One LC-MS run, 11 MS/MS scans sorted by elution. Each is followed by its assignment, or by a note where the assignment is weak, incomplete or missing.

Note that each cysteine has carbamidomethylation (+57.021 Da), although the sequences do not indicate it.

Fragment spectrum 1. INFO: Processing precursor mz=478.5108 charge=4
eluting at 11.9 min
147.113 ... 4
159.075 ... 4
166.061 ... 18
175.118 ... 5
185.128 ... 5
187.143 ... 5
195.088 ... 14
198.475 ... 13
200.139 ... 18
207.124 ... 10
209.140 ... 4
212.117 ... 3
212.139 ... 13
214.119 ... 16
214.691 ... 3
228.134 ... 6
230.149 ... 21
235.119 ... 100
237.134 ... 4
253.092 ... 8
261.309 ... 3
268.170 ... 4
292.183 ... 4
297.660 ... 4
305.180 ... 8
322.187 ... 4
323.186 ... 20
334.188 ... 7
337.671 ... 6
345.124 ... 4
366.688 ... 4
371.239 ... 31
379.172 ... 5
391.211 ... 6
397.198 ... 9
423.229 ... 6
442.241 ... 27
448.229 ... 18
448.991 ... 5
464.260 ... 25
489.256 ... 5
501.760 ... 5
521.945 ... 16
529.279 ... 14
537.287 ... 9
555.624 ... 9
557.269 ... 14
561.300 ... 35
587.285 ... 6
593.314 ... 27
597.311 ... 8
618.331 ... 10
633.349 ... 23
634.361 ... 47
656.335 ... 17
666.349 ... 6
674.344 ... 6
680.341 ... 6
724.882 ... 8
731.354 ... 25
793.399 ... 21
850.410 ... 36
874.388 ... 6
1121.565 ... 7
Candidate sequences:
1) TKPHVNIGTIGHVDHGKT (prob. 99%)
Calculated monoisotopic mass: 1910.0122 Da
Error: +1.0 ppm
Explained intensity: 33%
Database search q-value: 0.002
Organism: Sordaria macrospora
Observed mass: 1910.014 Da
Order not shown by the fragments: T1-K2, P3-H4, V5-I7, G8-I10, G16-T18
Assigned peaks: 305.180 is y3+ +GKT, 442.241 is y4+ +H, 557.269 is y5+ +D, 656.335 is y6+ +V, 793.399 is y7+ +H, 397.198 is y7++, 850.410 is y8+ +G, 1121.565 is y11+ +GTI, 561.300 is y16+++, 230.149 is b2+ +TK, 464.260 is b4+ +PH, 666.349 is y13-NH3++, 212.139 is b2-H2O+, 334.188 is PHV internal, 448.229 is PHVN internal, 618.331 is PHVNIG internal

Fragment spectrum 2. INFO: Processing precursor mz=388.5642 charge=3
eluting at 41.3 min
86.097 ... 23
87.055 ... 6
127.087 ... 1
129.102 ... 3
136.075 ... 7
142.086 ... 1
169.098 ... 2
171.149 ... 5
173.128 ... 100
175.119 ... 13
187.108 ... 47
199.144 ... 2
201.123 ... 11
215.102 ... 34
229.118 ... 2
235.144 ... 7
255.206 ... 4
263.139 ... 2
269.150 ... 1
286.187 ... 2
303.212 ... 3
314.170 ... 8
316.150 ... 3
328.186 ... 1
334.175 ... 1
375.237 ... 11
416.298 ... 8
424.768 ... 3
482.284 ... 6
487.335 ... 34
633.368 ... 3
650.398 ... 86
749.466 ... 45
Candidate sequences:
1) SLDVVYALKR (prob. 99%)
Calculated monoisotopic mass: 1162.6710 Da
Error: -0.2 ppm
Explained intensity: 96%
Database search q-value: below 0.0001
Observed mass: 1162.671 Da
Order not shown by the fragments: S1-L2
Assigned peaks: 175.119 is y1+ +R, 303.212 is y2+ +K, 416.298 is y3+ +L, 487.335 is y4+ +A, 650.398 is y5+ +Y, 749.466 is y6+ +V, 375.237 is y6++, 424.768 is y7++ +V, 482.284 is y8++ +D, 201.123 is b2+ +SL, 316.150 is b3+ +D, 286.187 is y2-NH3+, 633.368 is y5-NH3+, 173.128 is a2+, 171.149 is VV-CO internal, 187.108 is DV-CO internal, 199.144 is VV internal, 215.102 is DV internal, 229.118 is LD internal, 235.144 is VY-CO internal, 263.139 is VY internal, 314.170 is DVV internal, 328.186 is LDV internal, 334.175 is VYA internal, 86.097 is immonium L/I, 136.075 is immonium Y

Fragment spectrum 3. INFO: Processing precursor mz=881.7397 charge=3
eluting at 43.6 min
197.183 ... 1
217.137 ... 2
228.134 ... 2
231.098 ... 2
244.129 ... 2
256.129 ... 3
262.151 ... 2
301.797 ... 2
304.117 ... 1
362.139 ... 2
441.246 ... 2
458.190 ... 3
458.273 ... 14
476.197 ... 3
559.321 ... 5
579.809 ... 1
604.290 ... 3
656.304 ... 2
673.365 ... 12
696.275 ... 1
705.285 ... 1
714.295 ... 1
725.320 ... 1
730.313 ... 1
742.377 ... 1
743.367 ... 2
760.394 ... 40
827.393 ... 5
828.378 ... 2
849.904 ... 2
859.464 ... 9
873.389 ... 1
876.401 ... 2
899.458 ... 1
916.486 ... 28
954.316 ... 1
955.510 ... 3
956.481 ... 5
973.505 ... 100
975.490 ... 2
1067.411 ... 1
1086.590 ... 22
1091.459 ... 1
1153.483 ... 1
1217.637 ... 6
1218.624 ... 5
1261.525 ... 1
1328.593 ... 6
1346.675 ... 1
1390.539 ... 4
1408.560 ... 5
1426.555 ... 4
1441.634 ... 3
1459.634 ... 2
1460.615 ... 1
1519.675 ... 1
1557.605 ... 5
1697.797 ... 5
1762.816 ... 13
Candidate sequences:
1) ATTSDKPGS[+79.9663]PSSTEMIGGVSNTPVSR (prob. 60%)
2) ATTSDKPGSPS[+79.9663]STEMIGGVSNTPVSR (prob. 20%)
3) ATTSDKPGSPSS[+79.9663]TEMIGGVSNTPVSR (prob. 15%)
Same sequence; the site is what is uncertain.
Organism: Sordaria macrospora
Observed mass: 2642.197 Da
Assigned peaks (top candidate): 262.151 is y2+ +SR, 458.273 is y4+ +PV, 559.321 is y5+ +T, 673.365 is y6+ +N, 760.394 is y7+ +S, 859.464 is y8+ +V, 916.486 is y9+ +G, 973.505 is y10+ +G, 1086.590 is y11+ +I, 1217.637 is y12+ +M, 1346.675 is y13+ +E, 476.197 is b5+, 604.290 is b6+ +K, 1557.605 is b15+, 441.246 is y4-NH3+, 742.377 is y7-H2O+, 743.367 is y7-NH3+, 899.458 is y9-NH3+, 956.481 is y10-NH3+, 256.129 is b3-H2O+, 458.190 is b5-H2O+, 827.393 is b9-H3PO4+, 1328.593 is b14-H3PO4+, 1408.560 is b14-H2O+, 705.285 is b14-NH3++, 1459.634 is b15-H3PO4+, 730.313 is b15-H3PO4++, 228.134 is IGG internal, 231.098 is TE internal, 244.129 is DK internal, 304.117 is TSD internal, 362.139 is TEM internal

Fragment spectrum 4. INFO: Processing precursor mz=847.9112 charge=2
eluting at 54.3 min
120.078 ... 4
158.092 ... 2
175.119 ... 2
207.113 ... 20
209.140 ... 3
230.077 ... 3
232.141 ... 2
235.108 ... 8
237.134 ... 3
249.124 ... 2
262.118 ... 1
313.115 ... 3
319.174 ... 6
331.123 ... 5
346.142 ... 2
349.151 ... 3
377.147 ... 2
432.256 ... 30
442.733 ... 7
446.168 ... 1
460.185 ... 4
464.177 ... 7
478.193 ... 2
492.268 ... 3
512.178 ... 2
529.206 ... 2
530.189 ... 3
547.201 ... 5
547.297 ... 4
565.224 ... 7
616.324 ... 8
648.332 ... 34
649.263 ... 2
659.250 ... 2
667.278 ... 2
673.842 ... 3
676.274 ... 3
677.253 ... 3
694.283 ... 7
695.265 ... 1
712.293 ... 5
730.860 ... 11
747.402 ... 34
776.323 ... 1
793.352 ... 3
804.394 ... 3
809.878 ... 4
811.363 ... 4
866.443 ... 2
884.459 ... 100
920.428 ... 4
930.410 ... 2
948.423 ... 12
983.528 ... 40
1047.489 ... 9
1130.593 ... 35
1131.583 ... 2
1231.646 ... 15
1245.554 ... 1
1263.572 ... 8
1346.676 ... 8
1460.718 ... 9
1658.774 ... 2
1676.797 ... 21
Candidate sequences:
1) SFNDTFVHVTDLSGR (prob. 99%)
Calculated monoisotopic mass: 1693.8060 Da
Error: +1.1 ppm
Explained intensity: 88%
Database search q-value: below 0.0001
Organism: Sordaria macrospora
Observed mass: 1693.808 Da
Order not shown by the fragments: T10-D11
Assigned peaks: 175.119 is y1+ +R, 232.141 is y2+ +G, 319.174 is y3+ +S, 432.256 is y4+ +L, 648.332 is y6+ +TD, 747.402 is y7+ +V, 884.459 is y8+ +H, 442.733 is y8++, 983.528 is y9+ +V, 492.268 is y9++, 1130.593 is y10+ +F, 1231.646 is y11+ +T, 616.324 is y11++, 1346.676 is y12+ +D, 673.842 is y12++, 1460.718 is y13+ +N, 730.860 is y13++, 804.394 is y14++ +F, 235.108 is b2+ +SF, 349.151 is b3+ +N, 464.177 is b4+ +D, 565.224 is b5+ +T, 712.293 is b6+ +F, 811.363 is b7+ +V, 948.423 is b8+ +H, 1047.489 is b9+ +V, 1263.572 is b11+ +TD, 158.092 is y1-NH3+, 866.443 is y8-H2O+, 446.168 is b4-H2O+, 694.283 is b6-H2O+, 695.265 is b6-NH3+, 793.352 is b7-H2O+, 930.410 is b8-H2O+, 1245.554 is b11-H2O+, 207.113 is a2+, 920.428 is a8+, 209.140 is VH-CO internal, 230.077 is ND internal, 237.134 is VH internal, 249.124 is TF internal, 262.118 is FN internal, 313.115 is NDT-H2O internal, 331.123 is NDT internal, 377.147 is FND internal, 478.193 is FNDT internal, 120.078 is immonium F

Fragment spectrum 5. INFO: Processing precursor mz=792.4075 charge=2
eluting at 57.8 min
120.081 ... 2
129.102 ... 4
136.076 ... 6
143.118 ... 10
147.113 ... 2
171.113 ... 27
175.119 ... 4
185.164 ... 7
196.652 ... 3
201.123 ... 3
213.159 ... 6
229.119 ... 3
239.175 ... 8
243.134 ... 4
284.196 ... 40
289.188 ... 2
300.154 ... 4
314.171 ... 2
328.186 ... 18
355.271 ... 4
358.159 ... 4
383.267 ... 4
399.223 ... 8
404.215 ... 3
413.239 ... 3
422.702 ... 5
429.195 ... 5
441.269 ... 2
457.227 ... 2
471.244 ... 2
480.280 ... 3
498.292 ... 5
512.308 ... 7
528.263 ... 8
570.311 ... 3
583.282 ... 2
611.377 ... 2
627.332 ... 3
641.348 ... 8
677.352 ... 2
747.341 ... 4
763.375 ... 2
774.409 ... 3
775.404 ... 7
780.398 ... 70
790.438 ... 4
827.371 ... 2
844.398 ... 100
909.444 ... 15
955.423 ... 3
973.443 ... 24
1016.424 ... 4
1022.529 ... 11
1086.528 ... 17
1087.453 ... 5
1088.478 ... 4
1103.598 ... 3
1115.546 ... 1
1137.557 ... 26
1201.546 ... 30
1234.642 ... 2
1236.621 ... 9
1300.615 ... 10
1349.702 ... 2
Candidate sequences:
1) AVLVDLEPGTM[+15.9949]D[-18.0106]AVR (prob. 70%)
2) AVLVDLEPGT[-18.0106]M[+15.9949]DAVR (prob. 15%)
Same sequence; the site is what is uncertain.
Organism: Sordaria macrospora
Observed mass: 1582.800 Da
Assigned peaks (top candidate): 175.119 is y1+ +R, 747.341 is y7+, 844.398 is y8+ +P, 422.702 is y8++, 973.443 is y9+ +E, 1086.528 is y10+ +L, 1201.546 is y11+ +D, 1300.615 is y12+ +V, 171.113 is b2+ +AV, 284.196 is b3+ +L, 383.267 is b4+ +V, 498.292 is b5+ +D, 611.377 is b6+ +L, 780.398 is y8-CH4SO+, 827.371 is y8-NH3+, 909.444 is y9-CH4SO+, 955.423 is y9-H2O+, 1022.529 is y10-CH4SO+, 1137.557 is y11-CH4SO+, 1236.621 is y12-CH4SO+, 1349.702 is y13-CH4SO+, 480.280 is b5-H2O+, 143.118 is a2+, 355.271 is a4+, 185.164 is VL-CO internal, 201.123 is DL-CO internal, 213.159 is VL internal, 229.119 is DL internal, 243.134 is LE internal, 328.186 is LVD internal, 358.159 is DLE internal, 441.269 is LVDL internal, 457.227 is VDLE internal

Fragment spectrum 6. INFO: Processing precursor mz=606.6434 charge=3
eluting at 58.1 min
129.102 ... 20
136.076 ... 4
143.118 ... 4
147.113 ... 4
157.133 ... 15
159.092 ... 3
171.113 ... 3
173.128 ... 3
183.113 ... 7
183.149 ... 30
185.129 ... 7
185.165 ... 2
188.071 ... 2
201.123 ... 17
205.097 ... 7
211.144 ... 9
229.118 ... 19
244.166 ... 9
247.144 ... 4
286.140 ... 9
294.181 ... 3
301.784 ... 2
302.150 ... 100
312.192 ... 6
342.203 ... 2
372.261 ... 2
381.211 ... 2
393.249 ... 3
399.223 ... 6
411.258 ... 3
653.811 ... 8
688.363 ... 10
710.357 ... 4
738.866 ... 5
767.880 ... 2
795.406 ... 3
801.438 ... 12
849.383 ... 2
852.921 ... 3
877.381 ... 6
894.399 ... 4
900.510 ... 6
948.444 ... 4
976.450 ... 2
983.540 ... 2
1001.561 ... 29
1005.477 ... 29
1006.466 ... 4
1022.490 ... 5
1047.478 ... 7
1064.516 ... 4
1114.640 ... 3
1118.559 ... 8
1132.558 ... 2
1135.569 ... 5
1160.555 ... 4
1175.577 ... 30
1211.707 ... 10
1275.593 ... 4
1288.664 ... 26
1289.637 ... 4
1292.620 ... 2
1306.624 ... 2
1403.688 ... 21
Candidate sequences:
1) IDLGIGAYRDENAKPW (prob. 90%)
Calculated monoisotopic mass: 1816.9108 Da
Error: -1.3 ppm
Explained intensity: 34%
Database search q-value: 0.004
Organism: Sordaria macrospora
Observed mass: 1816.908 Da
Order not shown by the fragments: G6-K14
Assigned peaks: 205.097 is y1+ +W, 302.150 is y2+ +P, 1306.624 is y11+, 653.811 is y11++, 710.357 is y12++ +I, 738.866 is y13++ +G, 795.406 is y14++ +L, 852.921 is y15++ +D, 229.118 is b2+ +ID, 342.203 is b3+ +L, 399.223 is b4+ +G, 1160.555 is y9-H2O+, 381.211 is b4-H2O+, 201.123 is a2+, 286.140 is DLG internal, 136.076 is immonium Y, 159.092 is immonium W

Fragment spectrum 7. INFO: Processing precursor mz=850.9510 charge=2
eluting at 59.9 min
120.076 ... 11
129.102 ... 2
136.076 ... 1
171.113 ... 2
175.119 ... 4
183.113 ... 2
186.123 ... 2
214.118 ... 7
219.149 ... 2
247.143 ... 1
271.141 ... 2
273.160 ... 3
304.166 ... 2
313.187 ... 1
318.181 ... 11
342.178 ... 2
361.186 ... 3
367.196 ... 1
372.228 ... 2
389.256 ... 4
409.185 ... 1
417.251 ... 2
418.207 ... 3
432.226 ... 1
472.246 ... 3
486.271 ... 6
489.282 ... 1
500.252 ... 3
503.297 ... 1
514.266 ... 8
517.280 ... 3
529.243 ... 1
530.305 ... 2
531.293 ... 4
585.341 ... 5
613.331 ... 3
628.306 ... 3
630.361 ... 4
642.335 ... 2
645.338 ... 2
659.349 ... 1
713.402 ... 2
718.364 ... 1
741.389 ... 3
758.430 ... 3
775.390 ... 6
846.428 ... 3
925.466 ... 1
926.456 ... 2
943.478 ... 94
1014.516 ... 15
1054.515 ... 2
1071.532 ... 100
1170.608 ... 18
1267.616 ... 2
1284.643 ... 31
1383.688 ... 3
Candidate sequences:
1) IGFVNVGAPAGGMNAAVR (prob. 75%)
Observed mass: 1699.887 Da
Assigned peaks: 175.119 is y1+ +R, 530.305 is y5+, 718.364 is y7+ +GM, 775.390 is y8+ +G, 846.428 is y9+ +A, 943.478 is y10+ +P, 472.246 is y10++, 1014.516 is y11+ +A, 1071.532 is y12+ +G, 1170.608 is y13+ +V, 1284.643 is y14+ +N, 171.113 is b2+ +IG, 318.181 is b3+ +F, 417.251 is b4+ +V, 531.293 is b5+ +N, 630.361 is b6+ +V, 758.430 is b8+ +GA, 926.456 is y10-NH3+, 1054.515 is y12-NH3+, 514.266 is b5-NH3+, 613.331 is b6-NH3+, 741.389 is b8-NH3+, 1267.616 is b14-H2O+, 389.256 is a4+, 503.297 is a5+, 186.123 is VN-CO internal, 214.118 is VN internal, 219.149 is FV-CO internal, 247.143 is FV internal, 271.141 is NVG internal, 304.166 is GFV internal, 313.187 is VNV internal, 342.178 is NVGA internal, 361.186 is FVN internal, 418.207 is GFVN internal

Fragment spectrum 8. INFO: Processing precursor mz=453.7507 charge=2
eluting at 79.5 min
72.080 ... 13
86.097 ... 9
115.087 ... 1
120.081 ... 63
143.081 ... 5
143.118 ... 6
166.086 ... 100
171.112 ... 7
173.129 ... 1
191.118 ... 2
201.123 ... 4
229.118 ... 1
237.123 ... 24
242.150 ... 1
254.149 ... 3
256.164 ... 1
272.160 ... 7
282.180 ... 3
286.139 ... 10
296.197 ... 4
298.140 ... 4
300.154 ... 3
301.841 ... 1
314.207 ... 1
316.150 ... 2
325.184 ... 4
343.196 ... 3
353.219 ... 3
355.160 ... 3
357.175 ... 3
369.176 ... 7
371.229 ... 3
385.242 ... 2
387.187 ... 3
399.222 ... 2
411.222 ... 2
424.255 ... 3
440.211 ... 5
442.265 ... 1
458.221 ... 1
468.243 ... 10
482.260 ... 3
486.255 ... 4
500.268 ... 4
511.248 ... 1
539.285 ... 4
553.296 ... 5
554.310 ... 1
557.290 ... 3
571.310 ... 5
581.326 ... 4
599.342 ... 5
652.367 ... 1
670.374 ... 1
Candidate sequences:
1) VADLSLAAF (prob. 99%)
Calculated monoisotopic mass: 905.4858 Da
Error: +1.1 ppm
Explained intensity: 82%
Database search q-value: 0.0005
Organism: Sordaria macrospora
Observed mass: 905.487 Da
Order not shown by the fragments: V1-A2
Assigned peaks: 166.086 is y1+ +F, 237.123 is y2+ +A, 171.112 is b2+ +VA, 286.139 is b3+ +D, 399.222 is b4+ +L, 486.255 is b5+ +S, 599.342 is b6+ +L, 670.374 is b7+ +A, 468.243 is b5-H2O+, 581.326 is b6-H2O+, 652.367 is b7-H2O+, 143.118 is a2+, 371.229 is a4+, 115.087 is AA-CO internal, 143.081 is AA internal, 173.129 is LS-CO internal, 201.123 is LS internal, 229.118 is DL internal, 254.149 is SLA-H2O internal, 256.164 is LAA internal, 272.160 is SLA internal, 296.197 is LSL-H2O internal, 298.140 is DLS-H2O internal, 300.154 is ADL internal, 314.207 is LSL internal, 316.150 is DLS internal, 343.196 is SLAA internal, 385.242 is LSLA internal, 387.187 is ADLS internal, 72.080 is immonium V, 86.097 is immonium L/I, 120.081 is immonium F

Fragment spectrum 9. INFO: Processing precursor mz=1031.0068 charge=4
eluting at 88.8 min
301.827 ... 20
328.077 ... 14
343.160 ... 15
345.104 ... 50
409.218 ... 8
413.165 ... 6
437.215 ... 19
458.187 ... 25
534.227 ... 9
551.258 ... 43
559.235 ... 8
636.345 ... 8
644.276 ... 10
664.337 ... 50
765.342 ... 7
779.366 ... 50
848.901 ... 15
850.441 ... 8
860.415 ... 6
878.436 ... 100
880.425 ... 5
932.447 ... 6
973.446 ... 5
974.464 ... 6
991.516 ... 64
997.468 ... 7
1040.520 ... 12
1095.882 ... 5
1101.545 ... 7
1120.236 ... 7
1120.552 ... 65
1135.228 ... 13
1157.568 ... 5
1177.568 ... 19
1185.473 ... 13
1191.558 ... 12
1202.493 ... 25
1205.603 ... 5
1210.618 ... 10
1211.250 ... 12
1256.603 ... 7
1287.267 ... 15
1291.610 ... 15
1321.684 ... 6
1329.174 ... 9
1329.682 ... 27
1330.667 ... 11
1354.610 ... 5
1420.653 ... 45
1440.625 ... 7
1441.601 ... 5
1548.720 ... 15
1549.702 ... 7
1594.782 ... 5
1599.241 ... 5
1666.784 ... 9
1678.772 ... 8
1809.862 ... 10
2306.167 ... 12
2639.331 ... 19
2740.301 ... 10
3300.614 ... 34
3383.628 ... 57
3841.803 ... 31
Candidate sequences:
1) LGEHNIDVLEGNEQFINAAKIITHPNFNGNTLDNDIM (prob. 90%)
Calculated monoisotopic mass: 4119.9960 Da
Error: +0.5 ppm
Explained intensity: 73%
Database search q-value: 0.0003
Organism: Sus scrofa
Observed mass: 4119.998 Da
Order not shown by the fragments: L1-H4, F15-A18, A19-I21, I22-H24, P25-N30, T31-D33, N34-M37
Assigned peaks: 437.215 is b4+, 551.258 is b5+ +N, 664.337 is b6+ +I, 779.366 is b7+ +D, 878.436 is b8+ +V, 991.516 is b9+ +L, 1120.552 is b10+ +E, 1177.568 is b11+ +G, 1291.610 is b12+ +N, 1420.653 is b13+ +E, 1548.720 is b14+ +Q, 997.468 is b18++, 2306.167 is b21+ +AKI, 1329.174 is b24++ +ITH, 3300.614 is b30+, 1210.618 is b33+++ +TLD, 534.227 is b5-NH3+, 860.415 is b8-H2O+, 1678.772 is b15-NH3+, 2639.331 is b24-H2O+, 3383.628 is b31-H2O+, 3841.803 is b35-NH3+, 409.218 is a4+, 636.345 is a6+, 850.441 is a8+, 343.160 is NID internal, 345.104 is DND internal, 458.187 is LDND internal, 644.276 is PNFNGN internal, 1329.682 is b24++ isotope

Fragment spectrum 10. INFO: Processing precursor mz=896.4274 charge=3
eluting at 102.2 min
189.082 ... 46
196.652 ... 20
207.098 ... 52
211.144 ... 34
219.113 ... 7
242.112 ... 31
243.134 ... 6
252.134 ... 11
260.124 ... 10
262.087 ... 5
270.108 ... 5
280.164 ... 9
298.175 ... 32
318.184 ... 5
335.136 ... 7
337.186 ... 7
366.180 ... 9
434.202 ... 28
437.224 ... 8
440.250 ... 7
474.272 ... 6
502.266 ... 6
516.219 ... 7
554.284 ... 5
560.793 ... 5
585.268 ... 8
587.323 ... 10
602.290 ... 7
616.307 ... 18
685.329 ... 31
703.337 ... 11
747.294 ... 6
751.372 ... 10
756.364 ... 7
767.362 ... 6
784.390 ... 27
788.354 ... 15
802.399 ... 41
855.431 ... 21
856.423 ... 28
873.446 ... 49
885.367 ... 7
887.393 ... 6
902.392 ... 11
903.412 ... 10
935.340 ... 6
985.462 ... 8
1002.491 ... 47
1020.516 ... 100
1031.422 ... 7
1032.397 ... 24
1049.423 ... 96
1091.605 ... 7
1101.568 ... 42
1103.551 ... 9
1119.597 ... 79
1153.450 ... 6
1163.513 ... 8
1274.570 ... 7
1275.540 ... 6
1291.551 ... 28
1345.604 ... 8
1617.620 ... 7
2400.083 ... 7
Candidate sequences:
1) VGYNPATVAFVPISGFNGDNM[+15.9949]LEAST (prob. 90%)
Calculated monoisotopic mass: 2686.2585 Da
Error: +0.7 ppm
Explained intensity: 67%
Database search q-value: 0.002
Organism: Sordaria macrospora
Observed mass: 2686.260 Da
Order not shown by the fragments: V1-N4, P5-A6, P12-A24, S25-T26
Assigned peaks: 207.098 is y2+ +ST, 434.202 is b4+, 602.290 is b6+ +PA, 703.337 is b7+ +T, 802.399 is b8+ +V, 873.446 is b9+ +A, 1020.516 is b10+ +F, 1119.597 is b11+ +V, 260.124 is y3-H2O+, 1049.423 is y10-H2O+, 585.268 is b6-NH3+, 685.329 is b7-H2O+, 784.390 is b8-H2O+, 855.431 is b9-H2O+, 856.423 is b9-NH3+, 1002.491 is b10-H2O+, 1101.568 is b11-H2O+, 211.144 is PI internal, 219.113 is AF internal, 243.134 is LE internal, 262.087 is NM[+15.9949] internal, 280.164 is PIS-H2O internal, 298.175 is PIS internal, 335.136 is GYN internal, 440.250 is PATVA internal, 502.266 is PISGF internal, 616.307 is PISGFN internal

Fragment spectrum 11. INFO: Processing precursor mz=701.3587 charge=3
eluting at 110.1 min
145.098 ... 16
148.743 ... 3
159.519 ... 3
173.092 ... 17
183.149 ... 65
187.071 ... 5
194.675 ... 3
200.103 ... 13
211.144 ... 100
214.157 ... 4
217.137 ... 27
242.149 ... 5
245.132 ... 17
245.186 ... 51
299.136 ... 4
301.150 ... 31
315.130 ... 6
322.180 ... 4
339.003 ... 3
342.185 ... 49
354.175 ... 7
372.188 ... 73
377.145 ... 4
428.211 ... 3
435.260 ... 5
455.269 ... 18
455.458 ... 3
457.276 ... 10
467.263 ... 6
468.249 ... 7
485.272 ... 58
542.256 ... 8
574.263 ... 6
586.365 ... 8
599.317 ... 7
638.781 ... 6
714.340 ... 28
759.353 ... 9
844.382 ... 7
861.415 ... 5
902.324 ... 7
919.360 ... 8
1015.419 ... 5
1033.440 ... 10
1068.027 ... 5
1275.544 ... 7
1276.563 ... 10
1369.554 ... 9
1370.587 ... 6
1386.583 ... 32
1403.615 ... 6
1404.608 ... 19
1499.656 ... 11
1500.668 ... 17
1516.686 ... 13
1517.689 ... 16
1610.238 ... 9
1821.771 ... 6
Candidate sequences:
1) TAQAINDFNNGEQLPLMIL (prob. 99%)
Calculated monoisotopic mass: 2101.0514 Da
Error: +1.4 ppm
Explained intensity: 83%
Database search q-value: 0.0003
Organism: Sordaria macrospora
Observed mass: 2101.054 Da
Order not shown by the fragments: T1-A2, N9-E12, P15-M17
Assigned peaks: 245.186 is y2+ +IL, 586.365 is y5+ +PLM, 173.092 is b2+ +TA, 301.150 is b3+ +Q, 372.188 is b4+ +A, 485.272 is b5+ +I, 599.317 is b6+ +N, 714.340 is b7+ +D, 861.415 is b8+ +F, 1275.544 is b12+, 1403.615 is b13+ +Q, 1516.686 is b14+ +L, 354.175 is b4-H2O+, 467.263 is b5-H2O+, 468.249 is b5-NH3+, 844.382 is b8-NH3+, 1386.583 is b13-NH3+, 1499.656 is b14-NH3+, 145.098 is a2+, 457.276 is a5+, 183.149 is LP-CO internal, 187.071 is GE internal, 200.103 is AQ internal, 211.144 is LP internal, 214.157 is QL-CO internal, 217.137 is LM-CO internal, 242.149 is QL internal, 245.132 is LM internal, 315.130 is GEQ internal, 342.185 is PLM internal, 377.145 is NDF internal, 428.211 is GEQL internal, 455.269 is LPLM internal, 1500.668 is b14-NH3+ isotope, 1517.689 is b14+ isotope

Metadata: The sample was prepared from Sordaria macrospora. Sample details: strain: R19027 (wild type); genotype: wild type; genome: PRJNA391581; material: mycelium; time: 7 days; medium: BMM liquid medium; method: trypsin digestion, pH 8. Peptides were generated by digestion with trypsin.